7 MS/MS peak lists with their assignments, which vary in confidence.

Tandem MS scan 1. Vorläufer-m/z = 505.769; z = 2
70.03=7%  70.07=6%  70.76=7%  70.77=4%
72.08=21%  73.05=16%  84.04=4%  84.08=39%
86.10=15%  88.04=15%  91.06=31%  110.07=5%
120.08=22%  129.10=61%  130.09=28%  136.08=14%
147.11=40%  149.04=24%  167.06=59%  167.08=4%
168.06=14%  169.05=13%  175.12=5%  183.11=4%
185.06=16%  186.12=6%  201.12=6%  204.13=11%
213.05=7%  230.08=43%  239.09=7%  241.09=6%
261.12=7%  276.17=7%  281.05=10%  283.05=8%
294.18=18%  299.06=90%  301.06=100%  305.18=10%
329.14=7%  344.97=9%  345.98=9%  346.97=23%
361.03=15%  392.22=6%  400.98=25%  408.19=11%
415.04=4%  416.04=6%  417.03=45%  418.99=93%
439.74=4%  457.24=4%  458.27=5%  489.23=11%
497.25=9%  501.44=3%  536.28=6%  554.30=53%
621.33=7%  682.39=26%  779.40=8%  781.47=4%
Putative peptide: N[Deamidated]NVKPYFK
Confidence: tentative, 60%
Other contenders: NN[Deamidated]VKPYFK (tentative, 40%)
These differ only in where the modification sits.
Species: Flavobacterium johnsoniae
Fragment matches, taking the likeliest candidate:
- imm. P, 70.07
- imm. V, 72.08
- imm. K-NH3, 84.08
- a1, 88.04
- imm. F, 120.08
- y1-H2O, 129.10
- y1-NH3, 130.09
- imm. Y, 136.08
- y1, 147.11
- b2-NH3, 213.05
- b2, 230.08
- y2-H2O, 276.17
- y2, 294.18
- b3, 329.14
- internal PYF, 408.19
- y7-NH3^2+, 439.74
- b4, 457.24
- p-NH3^2+, 497.25
- b5-H2O, 536.28
- b5, 554.30
- y5, 682.39
- y6, 781.47

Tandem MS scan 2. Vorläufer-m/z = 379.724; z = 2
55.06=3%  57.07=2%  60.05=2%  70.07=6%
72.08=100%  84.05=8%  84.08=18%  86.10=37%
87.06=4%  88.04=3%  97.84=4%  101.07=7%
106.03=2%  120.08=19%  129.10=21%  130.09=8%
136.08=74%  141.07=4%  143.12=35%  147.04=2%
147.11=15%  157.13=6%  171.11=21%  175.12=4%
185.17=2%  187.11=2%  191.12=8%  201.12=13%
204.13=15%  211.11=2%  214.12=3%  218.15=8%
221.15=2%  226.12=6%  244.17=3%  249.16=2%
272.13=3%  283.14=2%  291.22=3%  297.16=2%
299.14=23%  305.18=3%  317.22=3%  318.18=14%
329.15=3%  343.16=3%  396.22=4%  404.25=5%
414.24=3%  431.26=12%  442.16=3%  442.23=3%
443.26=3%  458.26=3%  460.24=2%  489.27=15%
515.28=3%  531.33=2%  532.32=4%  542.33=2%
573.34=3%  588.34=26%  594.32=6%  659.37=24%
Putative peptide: VAVGS[Formyl]VAK
Confidence: leaning, 75%
Fragment matches:
- imm. V, 72.08
- imm. K-NH3, 84.08
- y1-H2O, 129.10
- y1-NH3, 130.09
- a2, 143.12
- y1, 147.11
- b2, 171.11
- y2-NH3, 201.12
- y2, 218.15
- internal VGS[Formyl], 272.13
- y3, 317.22
- internal AVGS[Formyl], 343.16
- y4-H2O, 414.24
- b5, 442.23
- y5, 489.27
- y6, 588.34
- b7-H2O, 594.32
- y7, 659.37

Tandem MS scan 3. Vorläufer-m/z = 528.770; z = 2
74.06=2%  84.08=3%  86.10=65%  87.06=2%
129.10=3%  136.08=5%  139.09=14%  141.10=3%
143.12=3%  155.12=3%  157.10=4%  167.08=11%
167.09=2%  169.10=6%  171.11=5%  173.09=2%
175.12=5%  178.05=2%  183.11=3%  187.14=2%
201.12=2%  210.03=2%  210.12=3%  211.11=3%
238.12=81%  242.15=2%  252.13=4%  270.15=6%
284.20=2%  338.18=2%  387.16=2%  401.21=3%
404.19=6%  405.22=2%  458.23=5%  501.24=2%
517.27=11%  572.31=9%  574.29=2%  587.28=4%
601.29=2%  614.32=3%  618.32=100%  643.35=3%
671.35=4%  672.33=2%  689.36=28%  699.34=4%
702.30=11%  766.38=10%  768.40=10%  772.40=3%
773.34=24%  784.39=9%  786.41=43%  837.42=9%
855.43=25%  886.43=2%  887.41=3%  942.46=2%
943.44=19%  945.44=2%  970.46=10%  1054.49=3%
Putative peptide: IGIADEPE[Carbamidomethyl]R
Confidence: tentative, 50%
Other contenders: IGIADE[Carbamidomethyl]PER (doubtful, 25%)
These differ only in where the modification sits.
Fragment matches, taking the likeliest candidate:
- imm. L/I, 86.10
- a2, 143.12
- b2, 171.11
- y1, 175.12
- internal GIA, 242.15
- b3, 284.20
- y3, 458.23
- y4, 587.28
- y5, 702.30
- y6, 773.34
- y7, 886.43
- y8, 943.44

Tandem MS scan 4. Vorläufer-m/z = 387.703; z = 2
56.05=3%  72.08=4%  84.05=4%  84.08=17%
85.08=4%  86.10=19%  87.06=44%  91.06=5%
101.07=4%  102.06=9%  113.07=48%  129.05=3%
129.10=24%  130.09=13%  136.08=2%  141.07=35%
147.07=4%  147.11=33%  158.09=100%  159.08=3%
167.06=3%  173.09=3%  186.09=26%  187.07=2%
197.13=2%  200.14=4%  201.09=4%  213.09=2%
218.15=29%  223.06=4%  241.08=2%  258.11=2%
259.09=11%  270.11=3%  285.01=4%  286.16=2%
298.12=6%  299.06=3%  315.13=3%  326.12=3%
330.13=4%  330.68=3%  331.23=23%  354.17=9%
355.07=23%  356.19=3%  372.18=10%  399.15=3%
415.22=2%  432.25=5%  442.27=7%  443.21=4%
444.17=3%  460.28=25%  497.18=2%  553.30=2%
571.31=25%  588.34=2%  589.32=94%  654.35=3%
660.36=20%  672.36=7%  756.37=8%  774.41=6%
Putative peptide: NAEALEK
Confidence: doubtful, 25%
Fragment matches:
- imm. E-H2O, 84.05
- imm. K-NH3, 84.08
- imm. L/I, 86.10
- a1, 87.06
- imm. E, 102.06
- y1-H2O, 129.10
- y1-NH3, 130.09
- y1, 147.11
- a2, 158.09
- internal AE-CO, 173.09
- b2, 186.09
- internal AE, 201.09
- y5-H2O^2+, 286.16
- b3, 315.13
- y6^2+, 330.68
- y4-H2O, 442.27
- internal EALE, 443.21
- y4, 460.28
- y5-H2O, 571.31
- y5, 589.32
- y6, 660.36
- p, 774.41

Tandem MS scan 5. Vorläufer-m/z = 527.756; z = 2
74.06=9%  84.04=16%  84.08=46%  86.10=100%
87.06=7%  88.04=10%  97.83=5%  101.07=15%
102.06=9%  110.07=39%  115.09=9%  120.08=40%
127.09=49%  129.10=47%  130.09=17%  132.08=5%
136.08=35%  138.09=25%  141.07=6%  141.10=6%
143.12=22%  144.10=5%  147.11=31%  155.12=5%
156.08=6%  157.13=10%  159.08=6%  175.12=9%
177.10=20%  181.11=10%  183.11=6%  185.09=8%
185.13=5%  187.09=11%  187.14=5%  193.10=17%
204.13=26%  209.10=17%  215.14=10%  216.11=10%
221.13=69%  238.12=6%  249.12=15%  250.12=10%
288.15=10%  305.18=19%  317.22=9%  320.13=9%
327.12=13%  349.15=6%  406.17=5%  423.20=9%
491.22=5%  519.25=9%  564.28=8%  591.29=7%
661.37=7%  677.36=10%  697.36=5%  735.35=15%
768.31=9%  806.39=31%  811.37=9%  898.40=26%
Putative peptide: TFATSD[Carbamidomethyl]DLK
Confidence: doubtful, 15%
Other contenders: TFATSDD[Carbamidomethyl]LK (doubtful, 15%)
These differ only in where the modification sits.
Fragment matches, taking the likeliest candidate:
- a1, 74.06
- imm. K-NH3, 84.08
- imm. L/I, 86.10
- imm. D, 88.04
- imm. F, 120.08
- y1-H2O, 129.10
- y1-NH3, 130.09
- y1, 147.11
- a2, 221.13
- b2, 249.12
- y6, 735.35
- y7, 806.39

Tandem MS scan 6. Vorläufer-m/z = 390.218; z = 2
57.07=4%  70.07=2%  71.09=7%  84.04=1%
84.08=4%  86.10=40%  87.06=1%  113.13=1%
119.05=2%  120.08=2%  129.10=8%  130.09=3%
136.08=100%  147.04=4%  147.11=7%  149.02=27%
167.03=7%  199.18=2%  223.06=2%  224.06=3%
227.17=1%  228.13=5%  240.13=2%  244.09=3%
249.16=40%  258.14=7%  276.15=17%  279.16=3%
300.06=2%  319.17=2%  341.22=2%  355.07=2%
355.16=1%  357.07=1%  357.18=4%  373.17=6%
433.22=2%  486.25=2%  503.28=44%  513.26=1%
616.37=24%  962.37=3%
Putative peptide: SGIDLFK
Confidence: doubtful, 25%
Fragment matches:
- imm. K-NH3, 84.08
- imm. L/I, 86.10
- imm. F, 120.08
- y1-H2O, 129.10
- y1-NH3, 130.09
- y1, 147.11
- b3-H2O, 240.13
- b3, 258.14
- b4-H2O, 355.16
- b4, 373.17
- b5, 486.25

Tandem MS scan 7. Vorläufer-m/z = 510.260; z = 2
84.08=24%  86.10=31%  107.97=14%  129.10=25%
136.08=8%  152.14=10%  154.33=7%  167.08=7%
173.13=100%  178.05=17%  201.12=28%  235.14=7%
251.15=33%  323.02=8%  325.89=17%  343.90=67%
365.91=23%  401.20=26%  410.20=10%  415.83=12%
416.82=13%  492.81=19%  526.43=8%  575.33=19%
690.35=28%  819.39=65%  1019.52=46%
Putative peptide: SLEDTK[Carbamidomethyl]NR
Confidence: doubtful, 35%
Fragment matches:
- imm. L/I, 86.10
- a2, 173.13
- b2, 201.12
- y6-H2O^2+, 401.20
- y6^2+, 410.20
- y4, 575.33
- y5, 690.35
- y6, 819.39

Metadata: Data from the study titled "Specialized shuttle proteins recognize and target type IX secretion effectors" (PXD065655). Organism of origin: Flavobacterium johnsoniae. Proteins were cut into peptides with trypsin. Data acquired on Q Exactive Plus. Where isotope peaks gave a fragment's charge, it was converted to its singly charged m/z.